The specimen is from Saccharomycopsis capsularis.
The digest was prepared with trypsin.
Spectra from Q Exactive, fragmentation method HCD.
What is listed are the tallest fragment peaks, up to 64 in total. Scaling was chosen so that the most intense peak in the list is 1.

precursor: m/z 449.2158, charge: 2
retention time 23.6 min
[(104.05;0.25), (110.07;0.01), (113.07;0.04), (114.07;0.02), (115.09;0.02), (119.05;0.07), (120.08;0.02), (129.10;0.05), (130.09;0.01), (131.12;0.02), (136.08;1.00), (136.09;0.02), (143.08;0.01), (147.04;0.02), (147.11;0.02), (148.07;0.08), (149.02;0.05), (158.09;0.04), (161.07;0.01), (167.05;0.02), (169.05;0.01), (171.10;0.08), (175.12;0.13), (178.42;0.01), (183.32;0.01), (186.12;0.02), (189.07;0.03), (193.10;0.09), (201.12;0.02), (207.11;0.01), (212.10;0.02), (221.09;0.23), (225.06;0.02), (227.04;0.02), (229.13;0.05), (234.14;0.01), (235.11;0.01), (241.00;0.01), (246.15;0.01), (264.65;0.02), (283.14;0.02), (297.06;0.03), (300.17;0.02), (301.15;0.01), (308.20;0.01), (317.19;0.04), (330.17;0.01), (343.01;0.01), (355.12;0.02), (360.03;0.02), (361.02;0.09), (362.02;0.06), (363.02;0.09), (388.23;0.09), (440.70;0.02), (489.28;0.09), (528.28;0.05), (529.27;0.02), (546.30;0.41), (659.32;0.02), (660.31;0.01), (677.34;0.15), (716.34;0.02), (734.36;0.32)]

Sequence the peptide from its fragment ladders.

Since the precursor at m/z 449.2158 has charge 2+, its neutral mass is 896.417 Da.

y ladder as read from the C-terminus, with water plus a proton (19.018) as the base:
y1 175.12: +156.10 = R
y2 246.15: +71.03 = A
y3 317.19: +71.04 = A
y4 388.23: +71.04 = A
y5 489.28: +101.05 = T
y6 546.30: +57.02 = G
y7 677.34: +131.04 = M
y8 734.36: +57.02 = G
From the final y ion to the whole peptide (MH+): 163.06 = Y

Match: YGMGTAAAR, calculated mass 896.417 Da.

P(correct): 99%
Peak assignments: y1 = 175.12 | y2 = 246.15 | y3 = 317.19 | y4 = 388.23 | y5 = 489.28 | y6 = 546.30 | y7 = 677.34 | y8 = 734.36 | b2 = 221.09 | y1-NH3 = 158.09 | y2-NH3 = 229.13 | y3-NH3 = 300.17 | y6-H2O = 528.28 | y6-NH3 = 529.27 | y6-H2O++ = 264.65 | y7-H2O = 659.32 | y7-NH3 = 660.31 | y7-H2O++ = 330.17 | y8-H2O = 716.34 | a2 = 193.10 | precursor-NH3++ = 440.70 | int. AA-CO = 115.09 | int. AA = 143.08 | int. GM-CO = 161.07 | int. GM = 189.07 | int. GTAA = 301.15 | immonium M = 104.05 | immonium Y = 136.08